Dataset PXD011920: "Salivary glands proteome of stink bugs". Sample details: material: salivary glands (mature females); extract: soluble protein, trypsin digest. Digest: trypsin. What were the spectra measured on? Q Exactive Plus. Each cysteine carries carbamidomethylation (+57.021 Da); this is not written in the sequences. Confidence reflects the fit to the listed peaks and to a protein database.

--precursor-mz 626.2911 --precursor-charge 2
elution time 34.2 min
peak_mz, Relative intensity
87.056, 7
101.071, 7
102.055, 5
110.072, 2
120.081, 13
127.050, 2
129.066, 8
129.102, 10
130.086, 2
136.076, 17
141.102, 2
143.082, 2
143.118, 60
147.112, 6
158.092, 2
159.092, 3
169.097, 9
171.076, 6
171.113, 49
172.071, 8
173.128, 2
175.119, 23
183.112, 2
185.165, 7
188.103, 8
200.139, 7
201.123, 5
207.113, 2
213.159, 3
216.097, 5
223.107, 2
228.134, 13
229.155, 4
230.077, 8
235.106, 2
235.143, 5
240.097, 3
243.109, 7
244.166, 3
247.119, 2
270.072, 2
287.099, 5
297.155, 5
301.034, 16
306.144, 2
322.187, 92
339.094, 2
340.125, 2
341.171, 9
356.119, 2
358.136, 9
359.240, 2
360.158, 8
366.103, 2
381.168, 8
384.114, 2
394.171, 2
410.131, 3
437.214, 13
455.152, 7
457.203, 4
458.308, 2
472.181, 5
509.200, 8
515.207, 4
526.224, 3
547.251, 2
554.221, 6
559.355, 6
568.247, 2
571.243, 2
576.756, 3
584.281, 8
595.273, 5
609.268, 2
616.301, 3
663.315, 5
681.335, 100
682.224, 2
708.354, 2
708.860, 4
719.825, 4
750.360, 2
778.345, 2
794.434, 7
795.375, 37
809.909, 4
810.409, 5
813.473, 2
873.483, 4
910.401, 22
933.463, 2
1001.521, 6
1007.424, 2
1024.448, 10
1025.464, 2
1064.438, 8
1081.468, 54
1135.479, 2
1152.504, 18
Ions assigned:
- y1, 175.119
- y2, 322.187
- y3, 437.214
- y4, 584.281
- y5, 681.335
- y5++, 341.171
- y6, 795.375
- y7, 910.401
- y8, 1024.448
- y9, 1081.468
- y10, 1152.504
- y10++, 576.756
- b2, 171.113
- b3, 228.134
- b5, 457.203
- b6, 571.243
- y1-NH3, 158.092
- y6-NH3, 778.345
- y8-NH3, 1007.424
- y9-NH3, 1064.438
- y10-NH3, 1135.479
- y10-NH3++, 568.247
- b6-NH3, 554.221
- a2, 143.118
- a3, 200.139
- int AG-CO, 101.071
- int AG, 129.066
- int GN, 172.071
- int ND, 230.077
- int AGN, 243.109
- int GND, 287.099
- int AGND, 358.136
- int PFD, 360.158
- immonium N, 87.056
- immonium F, 120.081
Call: VAGNDNPFDFR (prob. 0.99)
Modifications: none
Formula: C55H78N16O18
Mass error: -0.3 ppm
Intensity explained: 70%
Bond coverage: 10 of 10
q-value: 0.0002